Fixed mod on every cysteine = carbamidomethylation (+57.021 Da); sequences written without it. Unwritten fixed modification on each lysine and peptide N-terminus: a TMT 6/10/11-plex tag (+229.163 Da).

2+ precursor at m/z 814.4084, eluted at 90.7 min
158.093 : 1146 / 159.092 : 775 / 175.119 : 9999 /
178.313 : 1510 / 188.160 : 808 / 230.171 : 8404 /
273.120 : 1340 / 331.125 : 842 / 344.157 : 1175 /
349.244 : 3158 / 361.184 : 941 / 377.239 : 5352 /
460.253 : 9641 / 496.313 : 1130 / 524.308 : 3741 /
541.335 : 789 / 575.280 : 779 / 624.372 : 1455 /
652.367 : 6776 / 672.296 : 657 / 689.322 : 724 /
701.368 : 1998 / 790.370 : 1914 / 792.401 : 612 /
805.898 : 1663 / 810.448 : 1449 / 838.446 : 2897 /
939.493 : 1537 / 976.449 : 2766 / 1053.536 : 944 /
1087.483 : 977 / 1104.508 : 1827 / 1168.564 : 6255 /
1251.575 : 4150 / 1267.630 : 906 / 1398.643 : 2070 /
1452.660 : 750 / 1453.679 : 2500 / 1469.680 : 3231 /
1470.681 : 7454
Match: FFQWTNDVADR (99%)
PTMs: only the fixed ones
Formula: C72[13C]4H107N18[15N]O21
Calculated mass: 1626.7993 Da
Bonds covered: 9 of 10
Observed mass: 1626.802 Da
Stretches of unproven order: A9-D10
Interpreted peaks:
y1	175.119
y3	361.184
y4	460.253
y5	575.280
y6	689.322
y7	790.370
y8	976.449
y9	1104.508
y10	1251.575
b1	377.239
b2	524.308
b3	652.367
b4	838.446
b5	939.493
b6	1053.536
b7	1168.564
b8	1267.630
y1-NH3	158.093
y2-NH3	273.120
y3-NH3	344.157
y6-NH3	672.296
y9-NH3	1087.483
a1	349.244
a2	496.313
a3	624.372
a4	810.448
parent-NH3++	805.898
int(TND)	331.125
Imm-W	159.092
whole tag	230.171

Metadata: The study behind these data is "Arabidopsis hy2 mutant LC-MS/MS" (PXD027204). Source organism: Arabidopsis thaliana. Experimental condition: strain: Col-4; material: seedlings; genotype: wild type; medium: half-strength Murashige and Skoog, 1% sucrose, agar; fraction: 5. Digestion protease: trypsin. MS2 spectra: HCD, acquired on Orbitrap Fusion Lumos.